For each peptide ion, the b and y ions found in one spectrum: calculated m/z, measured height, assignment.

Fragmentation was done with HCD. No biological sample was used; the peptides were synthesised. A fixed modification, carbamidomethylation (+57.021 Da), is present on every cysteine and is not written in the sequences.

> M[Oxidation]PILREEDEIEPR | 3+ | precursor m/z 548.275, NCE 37
175.119	180	y1
245.095	20	b2
272.172	999	y2
358.180	30	b3
401.214	100	y3
514.298	160	y4
565.263	10	b9²⁺
586.781	40	y9²⁺
643.341	390	y5
699.865	200	y11²⁺
748.391	320	y12²⁺
758.368	70	y6
887.411	30	y7
1000.477	10	b8
1016.453	40	y8
1129.519	20	b9

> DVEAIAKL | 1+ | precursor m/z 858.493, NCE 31
215.103	210	b2
260.197	180	y2
331.234	210	y3
344.145	430	b3
415.182	999	b4
444.318	80	y4
515.355	80	y5
528.266	250	b5
599.304	100	b6
644.398	30	y6
727.398	10	b7
743.466	20	y7

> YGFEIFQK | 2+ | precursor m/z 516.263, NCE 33
147.113	260	y1
221.092	460	b2
275.171	360	y2
368.160	120	b3
406.221	50	y6²⁺
422.240	819	y3
497.203	130	b4
535.324	509	y4
610.287	30	b5
664.366	470	y5
811.435	420	y6
868.456	999	y7

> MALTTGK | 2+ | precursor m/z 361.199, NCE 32
147.113	629	y1
203.085	440	b2
204.134	789	y2
305.182	999	y3
316.169	50	b3
406.230	919	y4
519.314	769	y5
590.351	999	y6

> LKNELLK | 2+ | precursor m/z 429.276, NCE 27
147.113	200	y1
242.186	130	b2
260.197	100	y2
356.229	30	b3
372.734	340	y6²⁺
373.281	60	y3
485.272	50	b4
502.324	50	y4
598.356	120	b5
616.366	999	y5
711.440	70	b6
744.461	380	y6

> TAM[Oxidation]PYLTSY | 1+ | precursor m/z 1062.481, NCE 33
173.092	293	b2
182.081	109	y1
269.113	391	y2
320.127	999	b3
370.161	163	y3
417.180	239	b4
483.245	130	y4
580.244	478	b5
646.308	33	y5
693.328	195	b6
743.361	640	y6
794.375	43	b7
890.396	43	y7